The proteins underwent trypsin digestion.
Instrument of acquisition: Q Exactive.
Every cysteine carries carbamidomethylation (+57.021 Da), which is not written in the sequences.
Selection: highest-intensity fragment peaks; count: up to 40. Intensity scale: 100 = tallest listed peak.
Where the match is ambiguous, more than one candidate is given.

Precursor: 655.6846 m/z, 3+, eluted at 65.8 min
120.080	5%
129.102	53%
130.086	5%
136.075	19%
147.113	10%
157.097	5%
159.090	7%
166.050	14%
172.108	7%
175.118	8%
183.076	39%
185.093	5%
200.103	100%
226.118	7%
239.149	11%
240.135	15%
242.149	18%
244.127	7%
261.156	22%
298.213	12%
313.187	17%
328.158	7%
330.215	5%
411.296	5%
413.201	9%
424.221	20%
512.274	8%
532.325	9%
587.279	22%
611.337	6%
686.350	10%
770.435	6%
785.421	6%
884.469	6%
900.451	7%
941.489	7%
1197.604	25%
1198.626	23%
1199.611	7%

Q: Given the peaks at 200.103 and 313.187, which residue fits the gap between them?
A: Peak-to-peak difference 113.084; matches leucine or isoleucine (L/I), residue mass 113.084.

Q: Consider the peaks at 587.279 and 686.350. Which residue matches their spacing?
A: The separation is 99.071, consistent with valine (V) at residue mass 99.068.

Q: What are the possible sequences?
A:
  AQIQAQKPSIDVVYYNK, probability 99%

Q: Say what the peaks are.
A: y1-H2O (129.102), y1-NH3 (130.086), imm. Y (136.075), y1 (147.113), int PS-CO (157.097), a2 (172.108), b2-NH3 (183.076), int PS (185.093), b2 (200.103), int QI (242.149), y2-NH3 (244.127), y2 (261.156), b3 (313.187), int PSID (413.201), y3 (424.221), b5 (512.274), y4 (587.279), int PSIDVV (611.337), y5 (686.350), y6 (785.421), y7 (900.451), y10 (1197.604)

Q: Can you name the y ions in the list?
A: y1, y2, y3, y4, y5, y6, y7 and y10.

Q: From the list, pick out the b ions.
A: b2, b3 and b5.